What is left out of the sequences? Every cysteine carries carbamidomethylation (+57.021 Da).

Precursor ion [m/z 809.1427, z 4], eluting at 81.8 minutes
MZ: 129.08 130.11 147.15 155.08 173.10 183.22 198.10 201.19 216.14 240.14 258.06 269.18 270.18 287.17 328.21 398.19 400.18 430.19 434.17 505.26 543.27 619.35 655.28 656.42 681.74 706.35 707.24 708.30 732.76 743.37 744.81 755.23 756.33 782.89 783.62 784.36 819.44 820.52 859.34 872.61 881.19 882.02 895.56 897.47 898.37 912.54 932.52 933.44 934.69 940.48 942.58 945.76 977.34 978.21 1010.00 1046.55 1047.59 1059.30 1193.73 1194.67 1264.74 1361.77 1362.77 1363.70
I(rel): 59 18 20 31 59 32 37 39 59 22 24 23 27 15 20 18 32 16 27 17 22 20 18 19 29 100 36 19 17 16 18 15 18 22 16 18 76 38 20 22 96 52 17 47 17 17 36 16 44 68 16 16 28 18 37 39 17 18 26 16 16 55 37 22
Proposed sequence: EASQEDDNNNVEKPSSKPAFNLISNAGTEK (99%)
Theoretical neutral mass: 3232.5120 Da | Mass error: +9.2 ppm | Share of listed intensity explained: 55% | Bonds covered: 16 of 29 | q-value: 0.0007 | Protein: Nucleoporin NUP2 (NUP2, P32499) | Organism: Saccharomyces cerevisiae | Neutral mass: 3232.542 Da
Annotated peaks:
129.08,y1-H2O
147.15,y1
173.10,a2
201.19,b2
270.18,b3-H2O
398.19,b4-H2O
434.17,y4
505.26,y5
619.35,y6
706.35,y7
707.24,y7 isotope
819.44,y8
820.52,y8 isotope
881.19,y17++
897.47,y25+++
932.52,y9
933.44,y9 isotope
940.48,y26+++
1010.00,y19++
1046.55,y10
1047.59,y10 isotope
1059.30,y20++
1193.73,y11
1194.67,y11 isotope
1264.74,y12 or b23++
1361.77,y13
1362.77,y13 isotope

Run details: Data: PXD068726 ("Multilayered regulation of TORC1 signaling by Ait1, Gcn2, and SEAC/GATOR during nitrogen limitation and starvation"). Sample origin: Saccharomyces cerevisiae. The proteins were cleaved with trypsin. Instrument of acquisition: Orbitrap Fusion Lumos. MS2 resolution: low (0.5 m/z tolerance).